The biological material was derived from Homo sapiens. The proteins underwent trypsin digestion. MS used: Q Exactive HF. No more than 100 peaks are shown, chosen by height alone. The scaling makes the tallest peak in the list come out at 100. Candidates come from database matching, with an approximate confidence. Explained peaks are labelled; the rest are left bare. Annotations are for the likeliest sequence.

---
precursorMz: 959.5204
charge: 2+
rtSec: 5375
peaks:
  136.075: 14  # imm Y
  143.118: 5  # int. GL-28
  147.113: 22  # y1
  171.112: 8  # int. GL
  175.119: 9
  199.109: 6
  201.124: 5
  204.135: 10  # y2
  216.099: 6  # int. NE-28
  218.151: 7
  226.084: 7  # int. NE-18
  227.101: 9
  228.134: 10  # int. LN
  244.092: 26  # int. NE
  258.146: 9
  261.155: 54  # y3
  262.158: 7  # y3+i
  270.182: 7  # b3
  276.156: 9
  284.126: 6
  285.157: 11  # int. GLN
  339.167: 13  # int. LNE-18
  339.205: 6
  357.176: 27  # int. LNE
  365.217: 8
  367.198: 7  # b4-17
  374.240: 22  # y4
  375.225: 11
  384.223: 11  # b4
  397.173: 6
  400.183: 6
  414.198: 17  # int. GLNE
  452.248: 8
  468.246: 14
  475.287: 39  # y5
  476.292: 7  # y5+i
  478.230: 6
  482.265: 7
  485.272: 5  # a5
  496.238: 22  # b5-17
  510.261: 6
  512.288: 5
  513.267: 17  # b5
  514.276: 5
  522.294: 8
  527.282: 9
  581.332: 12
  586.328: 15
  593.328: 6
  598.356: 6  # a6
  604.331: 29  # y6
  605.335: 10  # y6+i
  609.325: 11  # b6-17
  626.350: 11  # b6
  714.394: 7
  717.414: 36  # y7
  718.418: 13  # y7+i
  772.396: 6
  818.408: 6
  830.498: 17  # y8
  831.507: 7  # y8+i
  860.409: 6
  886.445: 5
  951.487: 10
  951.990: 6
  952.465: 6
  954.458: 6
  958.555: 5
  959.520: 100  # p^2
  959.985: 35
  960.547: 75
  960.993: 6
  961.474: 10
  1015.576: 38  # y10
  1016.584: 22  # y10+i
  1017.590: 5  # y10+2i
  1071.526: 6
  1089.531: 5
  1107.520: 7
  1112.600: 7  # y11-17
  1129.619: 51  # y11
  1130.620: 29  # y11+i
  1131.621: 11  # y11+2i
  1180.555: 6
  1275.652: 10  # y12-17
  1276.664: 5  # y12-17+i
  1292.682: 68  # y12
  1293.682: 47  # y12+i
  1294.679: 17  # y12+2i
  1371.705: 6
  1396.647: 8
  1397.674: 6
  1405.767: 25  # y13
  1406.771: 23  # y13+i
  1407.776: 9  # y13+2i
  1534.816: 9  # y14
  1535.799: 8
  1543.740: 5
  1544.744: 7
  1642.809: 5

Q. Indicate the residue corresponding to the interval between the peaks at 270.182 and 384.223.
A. The spacing comes out at 114.041. That corresponds to asparagine (N), residue mass 114.043.

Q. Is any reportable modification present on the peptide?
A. No reportable modification.

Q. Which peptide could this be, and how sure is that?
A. VGLNELYNGQILETIGGK
P(correct): 0.99

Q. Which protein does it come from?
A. Periostin (POSTN, Q15063), residues 438 to 455.

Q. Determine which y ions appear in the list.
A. y1, y2, y3, y4, y5, y6, y7, y8, y10, y11, y12, y13 and y14.

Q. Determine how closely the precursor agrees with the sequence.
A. The deviation from the calculated m/z of 959.5176 is +2.9 ppm.

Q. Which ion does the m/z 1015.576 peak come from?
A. The ion at m/z 1015.576 is y10, corresponding to the last 10 residues (GQILETIGGK), charge 1+.